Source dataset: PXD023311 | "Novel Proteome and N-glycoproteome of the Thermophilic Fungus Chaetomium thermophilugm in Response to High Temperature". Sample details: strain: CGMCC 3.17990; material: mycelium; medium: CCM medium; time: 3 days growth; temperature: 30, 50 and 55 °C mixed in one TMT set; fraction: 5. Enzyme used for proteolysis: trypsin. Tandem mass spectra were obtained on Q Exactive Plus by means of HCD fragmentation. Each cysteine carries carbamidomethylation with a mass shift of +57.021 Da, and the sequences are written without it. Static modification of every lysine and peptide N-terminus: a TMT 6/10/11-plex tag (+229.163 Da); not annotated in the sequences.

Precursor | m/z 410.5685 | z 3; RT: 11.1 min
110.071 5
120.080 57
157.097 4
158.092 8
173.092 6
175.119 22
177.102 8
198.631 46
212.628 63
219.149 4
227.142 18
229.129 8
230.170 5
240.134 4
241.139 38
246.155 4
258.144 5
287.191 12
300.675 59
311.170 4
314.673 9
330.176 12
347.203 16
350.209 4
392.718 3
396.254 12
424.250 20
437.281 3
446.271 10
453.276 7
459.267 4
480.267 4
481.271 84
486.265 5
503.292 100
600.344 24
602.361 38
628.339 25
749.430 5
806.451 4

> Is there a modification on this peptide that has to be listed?
No reportable modification.

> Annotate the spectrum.
503.292 → y5
481.271 → b3
212.628 → b2^2
120.080 → immonium F
602.361 → y6
241.139 → b3^2
628.339 → b4
600.344 → a4
175.119 → y1
424.250 → b2
347.203 → y3
330.176 → y3-NH3
396.254 → a2
287.191 → b1
446.271 → y4
314.673 → b4^2
229.129 → y2-NH3
158.092 → y1-NH3
453.276 → a3
173.092 → int(TA)
749.430 → y7
230.170 → intact tag
110.071 → immonium H
258.144 → int(GVT)
486.265 → y5-NH3
240.134 → int(GVT-H2O)
246.155 → y2
806.451 → y8
157.097 → int(VG)
392.718 → b6^2

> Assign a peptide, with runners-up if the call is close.
GHGFVGVTAR (0.99)

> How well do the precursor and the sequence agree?
Calculated m/z: 410.5699; error: -3.5 ppm.

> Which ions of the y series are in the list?
y1, y2, y3, y4, y5, y6, y7 and y8.